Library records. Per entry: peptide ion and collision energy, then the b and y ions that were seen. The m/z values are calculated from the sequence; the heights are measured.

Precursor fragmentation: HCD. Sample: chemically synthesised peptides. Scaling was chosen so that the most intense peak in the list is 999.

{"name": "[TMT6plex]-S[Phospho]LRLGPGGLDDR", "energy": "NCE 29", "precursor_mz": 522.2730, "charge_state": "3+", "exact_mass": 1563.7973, "Mz": [175.119, 290.146, 333.681, 365.180, 390.223, 393.691, 397.169, 405.173, 418.733, 467.260, 524.281, 528.283, 575.278, 580.823, 584.825, 632.300, 638.337, 666.354, 695.850, 729.353, 786.374, 899.458], "intensity": [360, 999, 460, 70, 100, 30, 110, 20, 130, 10, 50, 40, 20, 60, 200, 40, 779, 10, 170, 70, 90, 100], "label": ["y1", "y2", "b3 2+", "y7 2+", "b4 2+", "y8 2+", "b1", "y3", "b5 2+", "b6 2+", "b8 2+", "y10 2+", "y5", "b9 2+", "y11 2+", "y6", "b10 2+", "b3", "b11 2+", "y7", "y8", "y9"]}

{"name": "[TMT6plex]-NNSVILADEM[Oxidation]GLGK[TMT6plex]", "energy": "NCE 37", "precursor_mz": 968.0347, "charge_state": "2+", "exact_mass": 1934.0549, "Mz": [344.213, 376.276, 433.297, 458.256, 545.288, 546.381, 603.403, 644.357, 646.360, 739.410, 750.438, 757.441, 870.525, 879.481, 941.562, 994.508, 1056.589, 1065.545, 1178.629, 1185.631, 1291.713], "intensity": [330, 340, 569, 290, 789, 150, 350, 999, 30, 20, 30, 819, 440, 60, 190, 30, 380, 40, 30, 130, 20], "label": ["b1", "y1", "y2", "b2", "b3", "y3", "y4", "b4", "y10 2+", "y12 2+", "y5", "b5", "b6", "y6", "b7", "y7", "b8", "y8", "y9", "b9", "y10"]}

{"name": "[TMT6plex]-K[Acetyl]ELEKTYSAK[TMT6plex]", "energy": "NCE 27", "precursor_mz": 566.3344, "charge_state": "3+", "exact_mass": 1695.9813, "Mz": [376.276, 447.313, 450.274, 500.797, 534.345, 582.329, 625.845, 661.364, 697.408, 798.456, 899.540], "intensity": [170, 230, 250, 200, 999, 140, 50, 10, 290, 200, 20], "label": ["y1", "y2", "b5 2+", "b6 2+", "y3", "b7 2+", "b8 2+", "b9 2+", "y4", "y5", "b5"]}

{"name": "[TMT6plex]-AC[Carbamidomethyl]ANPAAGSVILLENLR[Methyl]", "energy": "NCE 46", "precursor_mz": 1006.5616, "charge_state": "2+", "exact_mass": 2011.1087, "Mz": [189.135, 301.207, 302.219, 416.262, 461.238, 532.275, 545.304, 646.318, 658.388, 743.371, 771.472, 814.408, 884.556, 885.445, 942.466, 1029.499, 1127.678, 1128.567, 1366.805], "intensity": [569, 809, 140, 190, 939, 370, 40, 999, 30, 70, 30, 140, 20, 50, 50, 80, 20, 40, 30], "label": ["y1", "b1", "y2", "y3", "b2", "b3", "y4", "b4", "y5", "b5", "y6", "b6", "y7", "b7", "b8", "b9", "y10", "b10", "y13"]}

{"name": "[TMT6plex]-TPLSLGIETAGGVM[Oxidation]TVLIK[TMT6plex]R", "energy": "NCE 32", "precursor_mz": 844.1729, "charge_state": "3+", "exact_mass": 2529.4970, "Mz": [175.119, 331.218, 741.471, 798.492, 1100.651], "intensity": [166, 999, 166, 333, 500], "label": ["y1", "b1", "b5", "b6", "y19 2+"]}

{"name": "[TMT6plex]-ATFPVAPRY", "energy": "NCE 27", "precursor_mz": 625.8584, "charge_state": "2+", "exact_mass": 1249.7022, "Mz": [182.081, 301.207, 402.255, 435.235, 506.272, 535.321, 549.323, 605.341, 646.376, 702.393, 745.445, 816.482, 849.462, 950.509], "intensity": [50, 529, 370, 190, 80, 999, 679, 80, 30, 539, 310, 719, 200, 400], "label": ["y1", "b1", "b2", "y3", "y4", "b8 2+", "b3", "y5", "b4", "y6", "b5", "b6", "y7", "y8"]}